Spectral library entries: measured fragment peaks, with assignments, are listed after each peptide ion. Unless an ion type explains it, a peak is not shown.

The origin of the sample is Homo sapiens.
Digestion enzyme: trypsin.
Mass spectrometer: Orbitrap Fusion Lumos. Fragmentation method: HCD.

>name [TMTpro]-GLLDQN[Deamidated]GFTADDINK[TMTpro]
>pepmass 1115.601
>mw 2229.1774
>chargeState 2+
305.21 <44> intact tag
362.24 <21> b1
447.33 <14> a2
451.32 <100> y1
475.32 <30> b2
565.36 <24> y2
588.40 <19> b3
678.45 <31> y3
703.43 <55> b4
793.47 <36> y4
831.49 <14> b5
908.50 <11> y5
946.52 <55> b6
985.52 <8> b7-H2O
1003.54 <10> b7
1080.59 <24> y7
1106.60 <21> p-H2O^2
1150.61 <23> b8
1233.64 <15> b9-H2O
1251.65 <13> b9
1284.68 <32> y9
1399.70 <16> y10
1437.72 <22> b11
1552.74 <34> b12
1642.79 <15> y12
1779.88 <13> b14
Assignment confidence: near certain